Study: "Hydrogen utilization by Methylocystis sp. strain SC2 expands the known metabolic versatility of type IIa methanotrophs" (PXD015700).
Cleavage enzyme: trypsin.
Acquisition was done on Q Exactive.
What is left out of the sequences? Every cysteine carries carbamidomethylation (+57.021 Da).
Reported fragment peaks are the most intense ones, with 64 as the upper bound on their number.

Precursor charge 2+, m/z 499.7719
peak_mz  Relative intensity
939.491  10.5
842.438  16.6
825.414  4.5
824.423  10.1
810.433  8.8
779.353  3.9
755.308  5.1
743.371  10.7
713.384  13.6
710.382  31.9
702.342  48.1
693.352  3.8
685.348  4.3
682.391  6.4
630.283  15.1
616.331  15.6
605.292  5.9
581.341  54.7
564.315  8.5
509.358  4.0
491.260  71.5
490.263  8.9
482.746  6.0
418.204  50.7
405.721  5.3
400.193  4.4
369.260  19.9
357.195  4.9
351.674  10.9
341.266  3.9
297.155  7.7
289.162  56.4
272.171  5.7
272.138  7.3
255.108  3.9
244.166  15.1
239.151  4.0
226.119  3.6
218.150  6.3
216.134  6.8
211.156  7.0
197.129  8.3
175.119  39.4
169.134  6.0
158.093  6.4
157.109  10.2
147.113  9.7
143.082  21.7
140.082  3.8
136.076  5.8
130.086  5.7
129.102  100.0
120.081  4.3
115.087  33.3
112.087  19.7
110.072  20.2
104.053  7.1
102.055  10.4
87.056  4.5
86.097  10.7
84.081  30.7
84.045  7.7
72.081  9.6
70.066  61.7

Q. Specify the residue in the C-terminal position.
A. Arginine, written R.

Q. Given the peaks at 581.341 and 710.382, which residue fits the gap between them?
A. The peaks are 129.041 apart, matching glutamate (E) with residue mass 129.043.

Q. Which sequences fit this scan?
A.
- RVLPDENR	secure, 99%

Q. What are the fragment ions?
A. 70.066 is Imm-P, 72.081 is Imm-V, 84.045 is Imm-E-H2O, 86.097 is Imm-L/I, 87.056 is Imm-N, 102.055 is Imm-E, 112.087 is Imm-R-NH3, 157.109 is y1-H2O+, 158.093 is y1-NH3+, 175.119 is y1+, 239.151 is b2-NH3+, 272.138 is y2-NH3+, 289.162 is y2+, 341.266 is a3+, 369.260 is b3+, 400.193 is y3-H2O+, 418.204 is y3+, 491.260 is parent-NH3++, 564.315 is b5-NH3+, 581.341 is b5+, 630.283 is y5+, 682.391 is a6+, 693.352 is b6-NH3+, 710.382 is b6+, 743.371 is y6+, 824.423 is b7+, 825.414 is y7-NH3+, 842.438 is y7+

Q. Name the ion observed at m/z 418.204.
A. m/z 418.204 is due to y3+, that is, the last 3 residues (ENR), charge 1+.

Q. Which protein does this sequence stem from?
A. NAD(P)/FAD-dependent oxidoreductase (F7D13_09750, A0ABX6EJI8, Methylocystis rosea), residues 80 to 87 (not unique: other genes encoding it, 1).